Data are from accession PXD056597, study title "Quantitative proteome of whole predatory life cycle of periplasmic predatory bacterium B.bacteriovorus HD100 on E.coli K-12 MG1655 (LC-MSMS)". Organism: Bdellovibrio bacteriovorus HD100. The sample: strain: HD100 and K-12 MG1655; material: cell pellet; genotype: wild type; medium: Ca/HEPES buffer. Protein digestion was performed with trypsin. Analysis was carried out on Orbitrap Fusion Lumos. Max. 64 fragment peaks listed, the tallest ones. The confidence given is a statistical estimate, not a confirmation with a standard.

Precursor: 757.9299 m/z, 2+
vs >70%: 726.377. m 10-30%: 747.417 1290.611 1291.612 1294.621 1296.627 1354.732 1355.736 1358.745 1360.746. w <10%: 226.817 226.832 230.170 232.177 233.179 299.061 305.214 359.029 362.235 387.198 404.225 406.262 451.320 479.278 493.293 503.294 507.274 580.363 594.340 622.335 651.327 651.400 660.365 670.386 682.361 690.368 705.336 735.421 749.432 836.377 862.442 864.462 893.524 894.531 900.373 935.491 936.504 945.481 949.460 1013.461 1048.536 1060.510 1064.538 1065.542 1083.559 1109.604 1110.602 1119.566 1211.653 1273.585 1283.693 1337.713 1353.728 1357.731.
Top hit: [+304.2071]-TSELEAEK[+304.2071] (strong, 90%)
Modifications: a TMTpro tag on the N-terminus and a TMTpro tag on K8
Elemental formula: C53[13C]14H113N11[15N]4O23
Intensity explained: 13%
Bonds covered: 7 of 7
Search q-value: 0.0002
Precursor neutral mass: 1513.845 Da
Peak assignments: tag ion (305.21), b1 (406.26), y1 (451.32), b2 (493.29), y2 (580.36), a3 (594.34), b3 (622.34), y3 (651.40), b4 (735.42), b5 (864.46), y5 (893.52), b6 (935.49), b7 (1064.54), y7 (1109.60)
Likely also present: [+304.2071]-SDM[+15.9949]DMIVAGTR (2+), giving y4 (404.23), y5 (503.29), b2 (507.27), y7 (747.42), y8 (862.44), b5 (900.37), b6 (1013.46)